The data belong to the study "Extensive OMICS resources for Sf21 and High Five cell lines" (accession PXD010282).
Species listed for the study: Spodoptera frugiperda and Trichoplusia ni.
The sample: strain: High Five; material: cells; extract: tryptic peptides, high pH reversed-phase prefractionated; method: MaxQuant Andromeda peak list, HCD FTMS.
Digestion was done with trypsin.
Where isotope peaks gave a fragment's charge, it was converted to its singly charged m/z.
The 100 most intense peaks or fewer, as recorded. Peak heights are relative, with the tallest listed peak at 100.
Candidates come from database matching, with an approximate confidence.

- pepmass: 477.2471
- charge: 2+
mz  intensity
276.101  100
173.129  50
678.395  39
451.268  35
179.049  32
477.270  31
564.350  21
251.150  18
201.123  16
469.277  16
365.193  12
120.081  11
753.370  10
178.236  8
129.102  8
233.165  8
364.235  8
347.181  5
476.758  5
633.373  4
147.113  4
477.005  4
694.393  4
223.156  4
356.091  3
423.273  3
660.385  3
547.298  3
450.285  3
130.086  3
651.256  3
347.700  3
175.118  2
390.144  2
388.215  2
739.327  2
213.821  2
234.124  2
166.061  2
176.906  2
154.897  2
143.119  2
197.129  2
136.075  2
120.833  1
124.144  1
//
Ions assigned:
y2: 276.101
a2: 173.129
b6: 678.395
b4: 451.268
y1: 179.049
b5: 564.350
int(IH): 251.150
b2: 201.123
int(HIN): 365.193
y6: 753.370
int(IHI): 364.235
int(IH-CO): 223.156
a4: 423.273
b6-H2O: 660.385
y3: 390.144
First choice: TVIHINPC[Carbamidomethyl] - secure
Modifications: carbamidomethylation on C8
Molecular formula: C41H68N12O12S
Matched intensity: 70%
Cleavage: one end was not made by the enzyme
Order taken from the database: T1-V2, I3-H4